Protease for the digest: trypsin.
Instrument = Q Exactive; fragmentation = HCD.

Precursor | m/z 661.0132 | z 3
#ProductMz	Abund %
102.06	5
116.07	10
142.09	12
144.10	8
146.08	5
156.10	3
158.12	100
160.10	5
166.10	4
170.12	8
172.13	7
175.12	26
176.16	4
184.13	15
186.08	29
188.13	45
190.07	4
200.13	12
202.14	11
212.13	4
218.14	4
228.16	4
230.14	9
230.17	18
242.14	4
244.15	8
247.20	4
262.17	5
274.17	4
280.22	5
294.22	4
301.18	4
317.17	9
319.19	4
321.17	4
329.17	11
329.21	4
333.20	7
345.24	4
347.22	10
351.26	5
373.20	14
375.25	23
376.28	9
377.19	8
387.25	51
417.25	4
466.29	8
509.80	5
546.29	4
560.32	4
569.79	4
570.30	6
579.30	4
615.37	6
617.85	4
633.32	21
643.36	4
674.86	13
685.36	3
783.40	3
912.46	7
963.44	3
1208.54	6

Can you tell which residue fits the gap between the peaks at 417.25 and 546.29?
gap=129.04; residue=glutamate (E); residue mass=129.04

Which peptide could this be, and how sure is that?
(tmt)-K(tmt)ADASSSQDSELER
Match confidence: 0.99

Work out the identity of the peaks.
{"175.12": "y1", "417.25": "y3", "546.29": "y4", "633.32": "y5", "963.44": "y8", "1208.54": "y11", "294.22": "b1²⁺", "387.25": "b3²⁺", "466.29": "b5²⁺", "509.80": "b6²⁺", "674.86": "b9²⁺", "102.06": "E immonium", "230.17": "cleaved tag"}

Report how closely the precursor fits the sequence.
The calculated m/z equals 661.0128; accordingly, the error equals +0.6 ppm.

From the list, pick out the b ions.
b1, b3, b5, b6 and b9.

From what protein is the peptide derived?
Protein phosphatase EYA3 (Eya3, P97480), residues 228 to 241.